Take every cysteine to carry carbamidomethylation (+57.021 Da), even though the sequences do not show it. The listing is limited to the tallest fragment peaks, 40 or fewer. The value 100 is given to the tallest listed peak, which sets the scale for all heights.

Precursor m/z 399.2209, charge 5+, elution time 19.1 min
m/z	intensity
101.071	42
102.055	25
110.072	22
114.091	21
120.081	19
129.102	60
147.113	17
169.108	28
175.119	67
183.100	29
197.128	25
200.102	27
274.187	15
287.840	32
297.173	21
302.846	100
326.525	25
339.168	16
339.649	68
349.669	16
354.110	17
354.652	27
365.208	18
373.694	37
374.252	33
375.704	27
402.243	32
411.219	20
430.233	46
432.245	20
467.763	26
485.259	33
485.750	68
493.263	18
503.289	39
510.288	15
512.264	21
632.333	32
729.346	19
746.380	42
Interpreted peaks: 175.12 y1+; 374.25 y3+; 503.29 y4+; 632.33 y5+; 746.38 y6+; 373.69 y6++; 430.23 y7++; 365.21 b3+; 493.26 b4+; 375.70 b6++; 432.25 b7++; 467.76 b8++; 729.35 y6-NH3+; 485.26 y8-H2O++; 485.75 y8-NH3++; 200.10 int AQ; 101.07 immonium Q; 102.06 immonium E; 110.07 immonium H
Potential peptides:
1. RAHQKELAAQLNEEAKR	99%
Chemical formula: C83H142N30O27
Monoisotopic mass: 1991.0661 Da
Precursor error: +1.0 ppm
Explained intensity: 51%
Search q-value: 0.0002
Protein: FACT complex subunit SPT16 (SUPT16H, Q9Y5B9)
Species: Homo sapiens

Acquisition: The analysed material came from Homo sapiens. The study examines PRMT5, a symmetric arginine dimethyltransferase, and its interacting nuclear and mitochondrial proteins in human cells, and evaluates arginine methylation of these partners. Proteins were cut into peptides with trypsin. Which instrument and fragmentation? Orbitrap Exploris 240 and HCD.